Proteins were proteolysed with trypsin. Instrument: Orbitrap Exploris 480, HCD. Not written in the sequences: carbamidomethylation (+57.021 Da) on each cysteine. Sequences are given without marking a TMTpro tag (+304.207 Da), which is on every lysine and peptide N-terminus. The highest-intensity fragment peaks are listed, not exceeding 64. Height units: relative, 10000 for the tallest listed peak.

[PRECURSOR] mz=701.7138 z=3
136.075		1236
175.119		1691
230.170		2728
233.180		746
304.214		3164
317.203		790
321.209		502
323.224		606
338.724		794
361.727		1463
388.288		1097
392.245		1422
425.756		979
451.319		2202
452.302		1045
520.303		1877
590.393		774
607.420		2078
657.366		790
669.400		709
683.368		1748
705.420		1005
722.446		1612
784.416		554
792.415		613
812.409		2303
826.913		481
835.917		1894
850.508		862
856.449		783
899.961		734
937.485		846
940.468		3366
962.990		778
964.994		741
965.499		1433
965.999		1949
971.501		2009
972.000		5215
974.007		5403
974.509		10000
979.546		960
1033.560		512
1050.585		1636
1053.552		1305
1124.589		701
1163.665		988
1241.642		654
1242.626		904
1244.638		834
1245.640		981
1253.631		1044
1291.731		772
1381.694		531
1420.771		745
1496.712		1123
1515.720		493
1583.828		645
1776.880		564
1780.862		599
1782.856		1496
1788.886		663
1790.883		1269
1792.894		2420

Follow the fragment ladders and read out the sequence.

Given a precursor m/z of 701.7138 and a charge of 3+, the neutral mass equals 2102.120 Da.

y series (read from the C-terminus; start 19.018, water plus a proton):
y1 451.319: +432.301 = K(+304.21)
y2 607.420: +156.101 = R
y3 722.446: +115.026 = possibly D
y4 850.508: +128.062 = Q
y5 979.546: +129.038 = E
y6 1050.585: +71.039 = A
y7 1163.665: +113.080 = L/I
y8 1291.731: +128.066 = Q
y9 1420.771: +129.040 = E
y10 1583.828: +163.057 = Y
From the final y ion to the whole peptide (MH+): 519.30 = a mass that would fit N + T, or Q + S, after taking off the terminal +304.21

Reading the b ions from the N-terminus, with a proton (1.007) as the start:
b1 392.245: +391.238 = S with the terminal +304.21
b2 520.303: +128.058 = Q
b3 683.368: +163.065 = Y
b4 812.409: +129.041 = E
b5 940.468: +128.059 = Q
b6 1053.552: +113.084 = L/I
b7 1124.589: +71.037 = A
b8 1253.631: +129.042 = E
b9 1381.694: +128.063 = Q
b10 1496.712: +115.018 = possibly D
From the last b ion to the whole peptide (MH+, less water): 588.40 = a mass that would fit K(+304.21) + R

From these steps alone: SQYEQLAEQ<gap 115.018>RK. Read L as L or I.

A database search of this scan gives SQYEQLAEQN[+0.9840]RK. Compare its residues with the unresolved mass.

The gap of 115.018 is N[+0.9840], calculated 115.027.
Total: 2102.125 Da calculated, 2102.120 Da from the precursor.

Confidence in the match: high, 99%
Fragment ions: 136.075 = imm. Y; 304.214 = y2^2; 361.727 = y3^2; 392.245 = b1; 425.756 = y4^2; 451.319 = y1; 520.303 = b2; 590.393 = y2-NH3; 607.420 = y2; 683.368 = b3; 705.420 = y3-NH3; 722.446 = y3; 784.416 = a4; 792.415 = y10^2; 812.409 = b4; 826.913 = b11^2; 850.508 = y4; 856.449 = y11^2; 940.468 = b5; 979.546 = y5; 1033.560 = y6-NH3; 1050.585 = y6; 1053.552 = b6; 1124.589 = b7; 1163.665 = y7; 1253.631 = b8; 1291.731 = y8; 1381.694 = b9; 1420.771 = y9; 1496.712 = b10; 1583.828 = y10